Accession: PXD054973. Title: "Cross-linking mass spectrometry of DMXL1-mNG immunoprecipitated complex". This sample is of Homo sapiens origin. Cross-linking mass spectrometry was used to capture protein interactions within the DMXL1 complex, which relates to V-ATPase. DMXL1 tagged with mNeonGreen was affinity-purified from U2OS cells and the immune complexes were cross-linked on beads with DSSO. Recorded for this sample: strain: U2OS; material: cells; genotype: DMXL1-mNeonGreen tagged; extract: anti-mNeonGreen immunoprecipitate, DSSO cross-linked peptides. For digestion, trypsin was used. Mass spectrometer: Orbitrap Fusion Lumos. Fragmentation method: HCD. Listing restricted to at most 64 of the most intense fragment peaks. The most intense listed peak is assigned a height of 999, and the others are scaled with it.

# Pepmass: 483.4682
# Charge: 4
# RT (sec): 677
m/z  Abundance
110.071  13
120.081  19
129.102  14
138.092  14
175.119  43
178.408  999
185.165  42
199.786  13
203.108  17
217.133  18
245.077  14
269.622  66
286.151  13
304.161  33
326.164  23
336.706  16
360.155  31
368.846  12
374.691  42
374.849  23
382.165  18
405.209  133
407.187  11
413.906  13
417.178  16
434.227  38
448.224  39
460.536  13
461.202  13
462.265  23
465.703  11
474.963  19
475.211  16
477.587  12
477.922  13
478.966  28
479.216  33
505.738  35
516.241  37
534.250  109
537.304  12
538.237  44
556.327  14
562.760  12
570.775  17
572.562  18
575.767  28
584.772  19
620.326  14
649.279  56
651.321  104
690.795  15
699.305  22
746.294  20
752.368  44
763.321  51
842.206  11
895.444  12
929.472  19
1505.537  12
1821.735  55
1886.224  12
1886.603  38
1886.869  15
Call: HREDIPFDGTNDETER
Estimated probability: 0.99
Other contenders: -
Formula: C79H119N25O32; Mass error: -0.8 ppm; Matched intensity: 41%; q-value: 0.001; Protein match: RWD domain-containing protein 2B (RWDD2B, P57060); Species: Homo sapiens
Fragment ions:
110.07 → imm. H
120.08 → imm. F
175.12 → y1
203.11 → y3++
269.62 → b4++
286.15 → y2-H2O
304.16 → y2
326.16 → b5++
360.16 → internal-PFD
374.69 → b6++
382.17 → y6++
405.21 → y3
417.18 → internal-PFDG
448.22 → b7++
461.20 → y8++
478.97 → parent-H2O++++
479.22 → parent-NH3++++
505.74 → b8++
516.24 → y4-H2O
534.25 → y4
538.24 → b4
575.77 → b10-H2O++
584.77 → b10++
649.28 → y5
651.32 → b5
690.80 → b12-NH3++
699.31 → b12++
746.29 → y6-NH3
763.32 → y6
895.44 → b7